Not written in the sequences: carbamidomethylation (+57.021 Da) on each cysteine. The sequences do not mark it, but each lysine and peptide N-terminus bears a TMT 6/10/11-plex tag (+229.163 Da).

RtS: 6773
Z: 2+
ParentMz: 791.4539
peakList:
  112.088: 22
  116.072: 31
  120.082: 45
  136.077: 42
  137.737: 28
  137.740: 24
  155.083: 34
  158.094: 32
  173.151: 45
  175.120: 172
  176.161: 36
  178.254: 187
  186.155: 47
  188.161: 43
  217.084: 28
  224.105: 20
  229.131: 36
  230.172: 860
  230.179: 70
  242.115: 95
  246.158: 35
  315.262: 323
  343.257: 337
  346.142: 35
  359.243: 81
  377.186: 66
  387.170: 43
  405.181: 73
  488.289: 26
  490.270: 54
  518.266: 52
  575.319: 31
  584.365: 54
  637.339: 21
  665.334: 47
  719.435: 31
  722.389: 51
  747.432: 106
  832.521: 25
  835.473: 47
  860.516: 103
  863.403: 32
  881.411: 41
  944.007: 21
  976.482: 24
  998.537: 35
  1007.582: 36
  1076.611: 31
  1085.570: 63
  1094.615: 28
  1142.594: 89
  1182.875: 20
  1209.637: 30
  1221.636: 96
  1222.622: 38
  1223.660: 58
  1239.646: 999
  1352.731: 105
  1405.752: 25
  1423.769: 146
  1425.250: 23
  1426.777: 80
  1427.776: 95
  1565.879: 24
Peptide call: LPGSYLFSEIAR, probability 99%
Mods: only the fixed ones
Monoisotopic mass: 1580.8765 Da
Precursor error: +10.6 ppm
Explained intensity: 75%
Bonds covered: 11 of 11
Interpreted peaks: 175.120 y1 | 246.158 y2 | 359.243 y3 | 488.289 y4 | 575.319 y5 | 722.389 y6 | 835.473 y7 | 998.537 y8 | 1085.570 y9 | 1142.594 y10 | 1239.646 y11 | 343.257 b1 | 584.365 b4 | 747.432 b5 | 860.516 b6 | 1007.582 b7 | 1094.615 b8 | 1223.660 b9 | 158.094 y1-NH3 | 229.131 y2-NH3 | 1221.636 y11-H2O | 1222.622 y11-NH3 | 1076.611 b8-H2O | 315.262 a1 | 719.435 a5 | 832.521 a6 | 155.083 internal PG | 217.084 internal SE | 224.105 internal PGS-H2O | 242.115 internal PGS | 405.181 internal PGSY | 518.266 internal PGSYL | 665.334 internal PGSYLF | 112.088 immonium R-NH3 | 120.082 immonium F | 136.077 immonium Y | 230.172 whole tag

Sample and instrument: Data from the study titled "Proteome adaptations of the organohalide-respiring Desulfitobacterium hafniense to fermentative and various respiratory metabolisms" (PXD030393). Sampled organism(s): Desulfitobacterium hafniense DCB-2. Sample conditions: strain: DCB-2; material: cells; extract: OFF-Gel peptide fraction; fraction: 05. The protein sample was treated with trypsin for digestion. The mass spectrometer used was Orbitrap Fusion Lumos, with HCD as the fragmentation method.